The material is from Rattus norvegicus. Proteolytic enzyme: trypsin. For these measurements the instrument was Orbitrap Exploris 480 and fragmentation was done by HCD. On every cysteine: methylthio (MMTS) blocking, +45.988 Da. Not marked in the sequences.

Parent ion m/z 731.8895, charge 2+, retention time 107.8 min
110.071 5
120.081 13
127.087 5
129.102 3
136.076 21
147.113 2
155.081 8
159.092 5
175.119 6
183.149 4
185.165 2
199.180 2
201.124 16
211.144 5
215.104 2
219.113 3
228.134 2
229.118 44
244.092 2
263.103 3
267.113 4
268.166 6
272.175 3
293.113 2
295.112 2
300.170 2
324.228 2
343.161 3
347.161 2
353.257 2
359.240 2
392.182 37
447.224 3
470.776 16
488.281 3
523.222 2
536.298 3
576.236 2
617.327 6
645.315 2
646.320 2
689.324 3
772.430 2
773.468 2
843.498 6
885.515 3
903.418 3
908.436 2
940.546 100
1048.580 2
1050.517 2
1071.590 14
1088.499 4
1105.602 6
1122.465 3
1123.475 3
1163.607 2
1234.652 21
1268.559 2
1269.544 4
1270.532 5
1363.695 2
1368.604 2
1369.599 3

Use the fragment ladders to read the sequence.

The neutral mass is 1461.764 Da for the 2+ precursor at m/z 731.8895.

From the C-terminus, the y series, with water plus one proton (19.018) as its origin:
y1 175.119: +156.101 = R
y3 359.240: +184.121 = perhaps A + L/I (order unknown)
y4 488.281: +129.041 = E
y5 617.327: +129.046 = E
y7 843.498: +226.171 = a gap consistent with L/I + L/I
y8 940.546: +97.048 = P
y9 1071.590: +131.044 = M
y10 1234.652: +163.062 = Y
y11 1363.695: +129.043 = E
Delta mass, final y ion to intact peptide (MH+): 99.08 = V

Take a proton (1.007) as the start and read the b series from the N-terminus:
b2 229.118: +228.111 = perhaps D + L/I, or E + V, or M + P (order unknown)
b3 392.182: +163.064 = Y
b4 523.222: +131.040 = M

Combined: VEYMP[gap 226.171]EE[gap 184.121]R. These steps give only the mass of each gap.

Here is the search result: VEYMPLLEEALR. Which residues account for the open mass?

- LL: calculated 226.168, observed 226.171
- AL: calculated 184.121, observed 184.121
The whole peptide comes to 1461.754 Da, against 1461.764 measured.

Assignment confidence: 99%
Peak labels:
m/z 175.119: y1+
m/z 359.240: y3+
m/z 488.281: y4+
m/z 617.327: y5+
m/z 843.498: y7+
m/z 940.546: y8+
m/z 470.776: y8++
m/z 1071.590: y9+
m/z 536.298: y9++
m/z 1234.652: y10+
m/z 1363.695: y11+
m/z 229.118: b2+
m/z 392.182: b3+
m/z 523.222: b4+
m/z 201.124: a2+
m/z 183.149: PL-CO internal
m/z 211.144: PL internal
m/z 293.113: EY internal
m/z 295.112: YM internal
m/z 324.228: PLL internal
m/z 136.076: imm(Y)